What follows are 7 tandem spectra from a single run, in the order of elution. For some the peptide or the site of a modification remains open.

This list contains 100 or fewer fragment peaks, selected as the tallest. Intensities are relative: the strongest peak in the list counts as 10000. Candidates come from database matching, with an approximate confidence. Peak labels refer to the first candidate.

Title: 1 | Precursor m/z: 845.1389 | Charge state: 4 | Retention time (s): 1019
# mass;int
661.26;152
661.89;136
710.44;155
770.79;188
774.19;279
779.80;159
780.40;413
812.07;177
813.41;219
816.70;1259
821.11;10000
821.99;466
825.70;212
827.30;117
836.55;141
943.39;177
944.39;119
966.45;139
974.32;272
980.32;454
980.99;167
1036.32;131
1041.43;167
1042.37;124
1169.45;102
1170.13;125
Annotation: 821.11 -> parent-98^4, 980.32 -> b19^2
Proposed sequence: (+229.16)-LVPRPGSGSSSGSSNSGSQPGSHPGSQS(+79.97)GSGER - doubtful; or (+229.16)-LVPRPGSGSSSGSSNSGSQPGSHPGSQSGS(+79.97)GER - doubtful; or (+229.16)-LVPRPGSGSSSGSSNSGSQPGSHPGS(+79.97)QSGSGER - doubtful
The site of the modification is ambiguous.
Neutral mass: 3376.526 Da

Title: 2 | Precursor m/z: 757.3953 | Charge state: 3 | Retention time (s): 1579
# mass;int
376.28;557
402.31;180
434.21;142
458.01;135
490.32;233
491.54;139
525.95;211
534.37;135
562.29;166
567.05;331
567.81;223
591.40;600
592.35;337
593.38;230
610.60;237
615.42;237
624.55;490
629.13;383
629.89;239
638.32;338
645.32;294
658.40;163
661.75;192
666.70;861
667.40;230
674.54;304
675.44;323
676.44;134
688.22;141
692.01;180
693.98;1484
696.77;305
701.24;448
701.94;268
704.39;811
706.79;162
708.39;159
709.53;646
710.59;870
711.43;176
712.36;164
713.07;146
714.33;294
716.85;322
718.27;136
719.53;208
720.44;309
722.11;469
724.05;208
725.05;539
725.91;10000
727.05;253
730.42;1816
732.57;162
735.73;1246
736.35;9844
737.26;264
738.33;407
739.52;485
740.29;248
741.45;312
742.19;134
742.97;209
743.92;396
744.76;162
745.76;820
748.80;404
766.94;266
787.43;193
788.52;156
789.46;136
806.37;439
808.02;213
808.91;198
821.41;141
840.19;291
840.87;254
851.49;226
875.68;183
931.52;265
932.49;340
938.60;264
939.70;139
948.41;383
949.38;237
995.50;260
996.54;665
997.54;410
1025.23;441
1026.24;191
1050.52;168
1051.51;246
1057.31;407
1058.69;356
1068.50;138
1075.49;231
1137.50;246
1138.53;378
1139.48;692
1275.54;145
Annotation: 376.28 -> y1, 490.32 -> y2, 591.40 -> y3, 666.70 -> b11^2, 725.05 -> y11^2, 738.33 -> y4, 851.49 -> y5, 931.52 -> b7-18, 995.50 -> y7, 1137.50 -> b9
Proposed sequence: (+229.16)-GFQGTTQTSHGSLM(+15.99)TNK(+229.16) isolated at M+1 - fairly confident
Bonds covered: 9 of 16
Neutral mass: 2269.164 Da (M+1 peak)
Residues whose order the peaks leave open: G1-T6, Q7-S9

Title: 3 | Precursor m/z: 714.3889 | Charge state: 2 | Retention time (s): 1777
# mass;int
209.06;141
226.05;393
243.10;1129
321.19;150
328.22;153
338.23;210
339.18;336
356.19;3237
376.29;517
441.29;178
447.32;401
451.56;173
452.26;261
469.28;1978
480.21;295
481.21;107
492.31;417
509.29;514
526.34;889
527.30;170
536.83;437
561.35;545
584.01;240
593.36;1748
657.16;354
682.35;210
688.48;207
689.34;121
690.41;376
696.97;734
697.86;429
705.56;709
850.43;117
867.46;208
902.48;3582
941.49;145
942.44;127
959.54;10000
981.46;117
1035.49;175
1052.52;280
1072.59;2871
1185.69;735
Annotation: 226.05 -> b2-17, 243.10 -> b2, 328.22 -> a3, 338.23 -> b3-18, 339.18 -> b3-17, 356.19 -> b3, 376.29 -> y1, 447.32 -> y2, 452.26 -> b4-17, 469.28 -> b4, 480.21 -> y7^2, 509.29 -> b5-17, 526.34 -> b5, 527.30 -> b5 M+1, 536.83 -> y8^2, 561.35 -> y3, 593.36 -> y9^2, 690.41 -> y4, 705.56 -> parent-18^2, 850.43 -> b8-17, 867.46 -> b8, 902.48 -> y6, 941.49 -> y7-18, 959.54 -> y7, 981.46 -> b9, 1035.49 -> b10-17, 1052.52 -> b10, 1072.59 -> y8, 1185.69 -> y9
Proposed sequence: NQLLGPDENAK(+229.16) - confident
Bonds covered: 8 of 10
Neutral mass: 1426.763 Da
Residues whose order the peaks leave open: N1-Q2, P6-D7

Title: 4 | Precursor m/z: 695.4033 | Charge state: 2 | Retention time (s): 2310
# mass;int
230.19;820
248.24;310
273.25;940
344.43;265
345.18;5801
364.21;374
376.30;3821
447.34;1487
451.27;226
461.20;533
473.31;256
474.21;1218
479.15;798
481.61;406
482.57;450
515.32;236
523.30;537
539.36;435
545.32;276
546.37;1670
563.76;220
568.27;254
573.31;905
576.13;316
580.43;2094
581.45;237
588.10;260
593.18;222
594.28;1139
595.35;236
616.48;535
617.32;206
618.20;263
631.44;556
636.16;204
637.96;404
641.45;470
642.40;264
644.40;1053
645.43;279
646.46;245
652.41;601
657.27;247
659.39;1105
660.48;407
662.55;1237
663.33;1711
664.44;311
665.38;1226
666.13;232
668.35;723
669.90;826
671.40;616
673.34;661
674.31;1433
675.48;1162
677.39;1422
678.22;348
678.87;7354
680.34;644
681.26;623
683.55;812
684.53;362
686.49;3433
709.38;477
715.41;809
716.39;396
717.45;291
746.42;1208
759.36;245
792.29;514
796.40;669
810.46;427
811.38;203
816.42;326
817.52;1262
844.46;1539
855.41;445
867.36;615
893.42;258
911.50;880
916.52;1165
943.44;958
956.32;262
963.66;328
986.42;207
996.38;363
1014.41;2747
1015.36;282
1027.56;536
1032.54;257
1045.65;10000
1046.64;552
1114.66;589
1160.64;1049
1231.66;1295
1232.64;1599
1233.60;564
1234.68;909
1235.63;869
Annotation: 345.18 -> b1, 376.30 -> y1, 447.34 -> y2, 474.21 -> b2, 545.32 -> a3, 546.37 -> y3, 573.31 -> b3, 644.40 -> b4, 645.43 -> b4 M+1, 675.48 -> y4, 686.49 -> parent-18^2, 715.41 -> b5, 716.39 -> b5 M+1, 746.42 -> y5, 816.42 -> a6, 817.52 -> y6, 844.46 -> b6, 916.52 -> y7, 943.44 -> b7, 1014.41 -> b8, 1015.36 -> b8 M+1, 1027.56 -> y8-18, 1045.65 -> y8, 1046.64 -> y8 M+1
Proposed sequence: (+229.16)-N(+0.98)EVAAEVAK(+229.16) - confident
Bonds covered: 8 of 8
Neutral mass: 1388.792 Da
Residues whose order the peaks leave open: none

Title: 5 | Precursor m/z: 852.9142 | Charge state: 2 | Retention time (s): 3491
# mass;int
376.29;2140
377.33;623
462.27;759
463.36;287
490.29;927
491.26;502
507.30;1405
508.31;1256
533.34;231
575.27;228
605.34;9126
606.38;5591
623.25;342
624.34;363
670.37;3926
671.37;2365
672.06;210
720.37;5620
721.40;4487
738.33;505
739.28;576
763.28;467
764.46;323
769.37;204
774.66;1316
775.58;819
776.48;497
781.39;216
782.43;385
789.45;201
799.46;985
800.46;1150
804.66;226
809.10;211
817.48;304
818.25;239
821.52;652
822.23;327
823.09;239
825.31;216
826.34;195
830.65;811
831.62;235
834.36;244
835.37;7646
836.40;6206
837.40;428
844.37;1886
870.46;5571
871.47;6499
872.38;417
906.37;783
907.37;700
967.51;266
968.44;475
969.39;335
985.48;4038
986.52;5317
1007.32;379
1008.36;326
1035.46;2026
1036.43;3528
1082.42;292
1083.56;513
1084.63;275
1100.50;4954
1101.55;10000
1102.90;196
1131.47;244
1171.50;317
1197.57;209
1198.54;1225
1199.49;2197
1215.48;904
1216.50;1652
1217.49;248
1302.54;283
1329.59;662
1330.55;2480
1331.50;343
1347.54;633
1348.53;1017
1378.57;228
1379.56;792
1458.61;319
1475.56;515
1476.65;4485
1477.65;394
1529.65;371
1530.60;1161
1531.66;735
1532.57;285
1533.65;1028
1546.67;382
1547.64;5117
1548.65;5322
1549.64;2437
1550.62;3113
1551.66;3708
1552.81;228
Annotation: 376.29 -> y1, 377.33 -> y1 M+1, 462.27 -> a2, 490.29 -> b2, 507.30 -> y2, 605.34 -> b3, 670.37 -> y3, 720.37 -> b4, 781.39 -> y4-18, 782.43 -> y4-17, 799.46 -> y4, 835.37 -> b5, 870.46 -> y5, 906.37 -> b6, 967.51 -> y6-18, 968.44 -> y6-17, 969.39 -> y6-17 M+1, 985.48 -> y6, 1035.46 -> b7, 1082.42 -> y7-18, 1083.56 -> y7-17, 1084.63 -> y7-17 M+1, 1100.50 -> y7, 1197.57 -> y8-18, 1198.54 -> b8, 1215.48 -> y8, 1329.59 -> b9, 1378.57 -> y9
Proposed sequence: (+229.16)-PYDDDAEYMK(+229.16) - confident
Bonds covered: 9 of 9
Neutral mass: 1703.814 Da
Residues whose order the peaks leave open: none

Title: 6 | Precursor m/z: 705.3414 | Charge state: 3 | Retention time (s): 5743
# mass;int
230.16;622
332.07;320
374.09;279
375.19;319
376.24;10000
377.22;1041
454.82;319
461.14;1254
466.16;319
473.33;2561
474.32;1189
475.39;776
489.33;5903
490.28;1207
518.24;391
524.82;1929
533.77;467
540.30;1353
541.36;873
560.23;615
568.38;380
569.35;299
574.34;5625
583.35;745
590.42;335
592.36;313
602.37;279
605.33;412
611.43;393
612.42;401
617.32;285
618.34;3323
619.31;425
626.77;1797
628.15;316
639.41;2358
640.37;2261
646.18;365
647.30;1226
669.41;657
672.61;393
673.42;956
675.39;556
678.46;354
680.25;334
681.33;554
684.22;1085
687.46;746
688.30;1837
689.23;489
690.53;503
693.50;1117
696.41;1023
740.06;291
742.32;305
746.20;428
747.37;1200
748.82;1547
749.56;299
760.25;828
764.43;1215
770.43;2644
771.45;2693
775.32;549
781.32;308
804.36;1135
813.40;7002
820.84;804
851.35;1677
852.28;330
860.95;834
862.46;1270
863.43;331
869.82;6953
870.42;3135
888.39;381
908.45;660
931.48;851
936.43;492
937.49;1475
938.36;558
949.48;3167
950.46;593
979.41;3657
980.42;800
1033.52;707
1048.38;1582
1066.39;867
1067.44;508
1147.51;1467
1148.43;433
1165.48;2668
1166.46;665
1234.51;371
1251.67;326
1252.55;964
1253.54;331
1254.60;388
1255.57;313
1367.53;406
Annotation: 376.24 -> y1, 377.22 -> y1 M+1, 489.33 -> y2, 524.82 -> y7^2 or b8-18^2, 560.23 -> b2, 568.38 -> y8^2, 574.34 -> b9-18^2, 583.35 -> b9^2, 617.32 -> b3, 618.34 -> y3, 619.31 -> y3 M+1, 626.77 -> b10^2, 684.22 -> b11^2, 688.30 -> b4, 689.23 -> b4 M+1, 747.37 -> y4, 748.82 -> b12^2, 749.56 -> y12^2, 764.43 -> b13-98^2, 804.36 -> b13-18^2, 813.40 -> b13^2, 820.84 -> b14-98^2, 851.35 -> b5, 852.28 -> b5 M+1, 860.95 -> b14-18^2, 862.46 -> y5, 863.43 -> y5 M+1, 869.82 -> b14^2, 908.45 -> b6, 931.48 -> y6-18, 949.48 -> y6, 950.46 -> y6 M+1, 979.41 -> b7, 980.42 -> b7 M+1, 1048.38 -> b8-18, 1066.39 -> b8, 1147.51 -> b9-18, 1148.43 -> b9-18 M+1, 1165.48 -> b9, 1166.46 -> b9 M+1, 1234.51 -> b10-18, 1252.55 -> b10, 1253.54 -> b10 M+1, 1367.53 -> b11
Proposed sequence: (+229.16)-YS(+79.97)GAYGASVSDEELK(+229.16) - leaning; or (+229.16)-Y(+79.97)SGAYGASVSDEELK(+229.16) - doubtful
The site of the modification is ambiguous.
Neutral mass: 2113.002 Da

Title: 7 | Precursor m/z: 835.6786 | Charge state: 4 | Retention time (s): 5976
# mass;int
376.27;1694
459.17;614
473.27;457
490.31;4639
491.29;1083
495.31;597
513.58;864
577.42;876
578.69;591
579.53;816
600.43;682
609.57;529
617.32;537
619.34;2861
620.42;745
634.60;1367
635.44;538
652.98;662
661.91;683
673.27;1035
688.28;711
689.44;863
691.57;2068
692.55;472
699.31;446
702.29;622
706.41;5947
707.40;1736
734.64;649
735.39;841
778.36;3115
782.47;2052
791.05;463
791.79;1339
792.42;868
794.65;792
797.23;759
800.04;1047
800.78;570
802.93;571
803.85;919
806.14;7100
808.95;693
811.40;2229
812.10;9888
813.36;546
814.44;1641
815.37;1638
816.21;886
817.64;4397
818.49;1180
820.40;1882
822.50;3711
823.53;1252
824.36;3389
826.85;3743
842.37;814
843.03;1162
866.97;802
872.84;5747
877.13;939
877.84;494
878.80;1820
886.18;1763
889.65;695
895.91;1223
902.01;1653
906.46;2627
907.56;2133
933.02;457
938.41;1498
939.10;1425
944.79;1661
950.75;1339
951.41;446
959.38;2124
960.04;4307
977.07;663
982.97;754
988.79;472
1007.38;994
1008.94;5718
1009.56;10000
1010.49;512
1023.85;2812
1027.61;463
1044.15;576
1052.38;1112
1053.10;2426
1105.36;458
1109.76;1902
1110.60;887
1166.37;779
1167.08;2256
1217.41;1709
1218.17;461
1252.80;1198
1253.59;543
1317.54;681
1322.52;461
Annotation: 376.27 -> y1, 473.27 -> y2-17, 490.31 -> y2, 491.29 -> y2 M+1, 513.58 -> b8^2, 577.42 -> b9^2, 619.34 -> y3, 620.42 -> y3 M+1, 661.91 -> y10^2, 688.28 -> y4-18, 689.44 -> y4-17, 691.57 -> b11^2, 706.41 -> y4, 707.40 -> y4 M+1, 791.79 -> b13^2, 842.37 -> b14^2, 877.13 -> b15-18^2, 878.80 -> y14^2, 886.18 -> b15^2, 906.46 -> y6, 959.38 -> b16^2, 1007.38 -> y7, 1008.94 -> b17^2, 1109.76 -> b19^2, 1167.08 -> b20^2, 1217.41 -> b21^2, 1252.80 -> b22^2, 1322.52 -> y10
Proposed sequence: (+229.16)-SGIGDRPLQDLSNTSFVSNNTAESENK(+229.16) isolated at M+1 - fairly confident
Bonds covered: 16 of 26
Neutral mass: 3338.685 Da (M+1 peak)
Residues whose order the peaks leave open: S1-L8, D10-L11, S12-N13, S18-N19

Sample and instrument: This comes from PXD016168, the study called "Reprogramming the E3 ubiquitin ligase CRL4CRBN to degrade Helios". Sample from Homo sapiens. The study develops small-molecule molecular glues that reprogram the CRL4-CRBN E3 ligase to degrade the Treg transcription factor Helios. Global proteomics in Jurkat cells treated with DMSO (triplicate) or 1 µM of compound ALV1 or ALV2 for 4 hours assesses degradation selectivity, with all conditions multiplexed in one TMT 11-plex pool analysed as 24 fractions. Experimental condition: run type: fraction series; strain: Jurkat; material: cells; health: T-cell acute lymphoblastic leukemia cell line; time: 4 hours; tmt channels: vehicle (DMSO) x3, ALV1 1 µM, ALV2 1 µM; fraction: 4. The protease used was trypsin. Fragmentation by CID; spectra measured on Orbitrap Fusion Lumos. MS2 resolution: low (0.5 m/z tolerance).